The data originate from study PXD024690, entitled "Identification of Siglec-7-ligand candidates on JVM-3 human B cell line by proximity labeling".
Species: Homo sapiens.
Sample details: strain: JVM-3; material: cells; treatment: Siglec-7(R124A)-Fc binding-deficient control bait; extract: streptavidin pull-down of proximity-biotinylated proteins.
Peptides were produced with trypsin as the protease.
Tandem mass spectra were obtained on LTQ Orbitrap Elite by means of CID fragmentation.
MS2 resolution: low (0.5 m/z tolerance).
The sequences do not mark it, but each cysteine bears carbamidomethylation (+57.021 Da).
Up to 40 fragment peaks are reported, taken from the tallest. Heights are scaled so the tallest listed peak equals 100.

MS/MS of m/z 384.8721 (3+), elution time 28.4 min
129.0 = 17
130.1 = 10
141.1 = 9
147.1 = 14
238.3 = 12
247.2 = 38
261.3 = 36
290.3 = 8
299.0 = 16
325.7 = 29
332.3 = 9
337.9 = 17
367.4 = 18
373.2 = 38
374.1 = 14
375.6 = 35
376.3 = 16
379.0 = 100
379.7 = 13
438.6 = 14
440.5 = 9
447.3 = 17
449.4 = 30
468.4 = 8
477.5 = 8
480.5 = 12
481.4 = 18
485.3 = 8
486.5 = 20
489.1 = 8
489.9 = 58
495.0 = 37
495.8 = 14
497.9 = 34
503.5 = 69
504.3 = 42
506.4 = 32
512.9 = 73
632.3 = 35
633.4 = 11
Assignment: [+27.9949]-LNKHEENLK, probability 75%; else another sequence or form, probability 25%
Fragment matches: y1+ (147.1), y5+ (632.3), y7++ (449.4), y8++ (506.4), b4++ (261.3), b5++ (325.7), b7++ (447.3), y4-H2O+ (485.3), prec-H2O+++ (379.0), y5+ 13C (633.4)